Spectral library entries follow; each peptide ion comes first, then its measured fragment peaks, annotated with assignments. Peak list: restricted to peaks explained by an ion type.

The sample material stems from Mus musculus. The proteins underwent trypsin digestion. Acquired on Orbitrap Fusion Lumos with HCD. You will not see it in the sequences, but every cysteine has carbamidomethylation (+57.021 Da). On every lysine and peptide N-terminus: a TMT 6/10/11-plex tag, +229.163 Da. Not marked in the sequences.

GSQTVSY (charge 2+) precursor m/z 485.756
```text
• 136.0758 [15] [imm(Y)]
• 173.1284 [5] [internal TV-CO]
• 182.0811 [62] [y1]
• 183.1123 [2] [internal TV-H2O]
• 187.1075 [6] [internal VS]
• 201.1231 [3] [internal TV]
• 230.1700 [25] [cleaved tag]
• 251.1023 [5] [y2-H2O]
• 269.1130 [36] [y2]
• 287.1915 [9] [b1]
• 346.2285 [6] [a2]
• 356.2126 [4] [b2-H2O]
• 374.2234 [26] [b2]
• 474.2869 [24] [a3]
• 502.2817 [83] [b3]
• 575.3345 [53] [a4]
• 585.3189 [54] [b4-H2O]
• 603.3292 [100] [b4]
• 674.4030 [21] [a5]
• 684.3842 [4] [b5-H2O]
• 702.3965 [14] [b5]
• 761.4349 [3] [a6]
• 771.4214 [6] [b6-H2O]
• 789.4321 [3] [b6]
```
Certainty: almost certain, 98%

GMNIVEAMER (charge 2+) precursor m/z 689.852
```text
• 158.0924 [7] [y1-NH3]
• 175.1188 [49] [y1]
• 230.1700 [100] [cleaved tag]
• 259.1967 [7] [a1]
• 287.1346 [12] [y2-NH3]
• 287.1915 [16] [b1]
• 300.1548 [4] [internal VEA]
• 304.1613 [7] [y2]
• 390.2364 [14] [a2]
• 418.1755 [9] [y3-NH3]
• 418.2313 [12] [b2]
• 489.2132 [4] [y4-NH3]
• 504.2789 [7] [a3]
• 506.2388 [32] [y4]
• 532.2749 [50] [b3]
• 617.3636 [29] [a4]
• 635.2802 [6] [y5]
• 645.3585 [73] [b4]
• 681.3419 [5] [precursor-NH3(2+)]
• 716.4322 [8] [a5]
• 734.3499 [13] [y6]
• 744.4286 [37] [b5]
• 845.4730 [10] [a6]
• 847.4333 [7] [y7]
• 873.4690 [56] [b6]
• 944.5077 [35] [b7]
• 961.4750 [9] [y8]
• 1075.5455 [6] [b8]
• 1092.5161 [7] [y9]
• 1204.5809 [5] [b9]
```
Certainty: almost certain, 99%

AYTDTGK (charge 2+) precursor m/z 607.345
```text
• 136.0758 [2] [imm(Y)]
• 230.1700 [100] [cleaved tag]
• 273.2121 [19] [a1]
• 301.2070 [29] [b1]
• 376.2754 [13] [y1]
• 433.2977 [15] [y2]
• 436.2759 [12] [a2]
• 464.2702 [16] [b2]
• 534.3446 [41] [y3]
• 537.3231 [3] [a3]
• 565.3173 [8] [b3]
• 598.3405 [7] [precursor-H2O(2+)]
• 649.3710 [15] [y4]
• 680.3444 [43] [b4]
• 750.4188 [18] [y5]
• 753.3956 [2] [a5]
• 781.3936 [3] [b5]
• 838.4120 [6] [b6]
• 913.4828 [20] [y6]
```
Certainty: almost certain, 99%